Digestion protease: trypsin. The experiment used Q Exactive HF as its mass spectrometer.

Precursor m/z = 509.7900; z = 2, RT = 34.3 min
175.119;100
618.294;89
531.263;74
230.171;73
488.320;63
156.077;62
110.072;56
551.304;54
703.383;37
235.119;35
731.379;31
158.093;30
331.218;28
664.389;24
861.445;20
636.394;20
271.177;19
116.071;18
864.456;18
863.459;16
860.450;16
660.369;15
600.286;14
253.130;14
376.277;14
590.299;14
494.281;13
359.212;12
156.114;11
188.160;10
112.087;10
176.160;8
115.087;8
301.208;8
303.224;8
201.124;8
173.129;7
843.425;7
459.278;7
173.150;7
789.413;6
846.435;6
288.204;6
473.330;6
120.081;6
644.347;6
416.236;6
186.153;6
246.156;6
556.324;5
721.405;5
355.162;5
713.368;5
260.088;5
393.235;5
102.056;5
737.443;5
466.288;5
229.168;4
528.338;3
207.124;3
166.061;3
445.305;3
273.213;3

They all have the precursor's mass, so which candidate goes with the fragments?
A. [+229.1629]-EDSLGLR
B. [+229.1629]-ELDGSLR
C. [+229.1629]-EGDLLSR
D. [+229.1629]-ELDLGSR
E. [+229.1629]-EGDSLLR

Answer: E ([+229.1629]-EGDSLLR). Matching the b and y ions to the spectrum gives 5 for A, 6 for B, 7 for C, 3 for D and 9 for E.

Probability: 99%
Fragment annotation: 175.119: y1, 618.294: b4, 531.263: b3, 230.171: whole tag, 488.320: y4, 703.383: a5, 731.379: b5, 158.093: y1-NH3, 331.218: a1, 271.177: y2-NH3, 660.369: y6, 600.286: b4-H2O, 590.299: a4, 359.212: b1, 112.087: immonium R-NH3, 201.124: internal-SL, 173.129: internal-SL-CO, 288.204: y2, 416.236: b2, 713.368: b5-H2O, 260.088: internal-GDS, 102.056: immonium E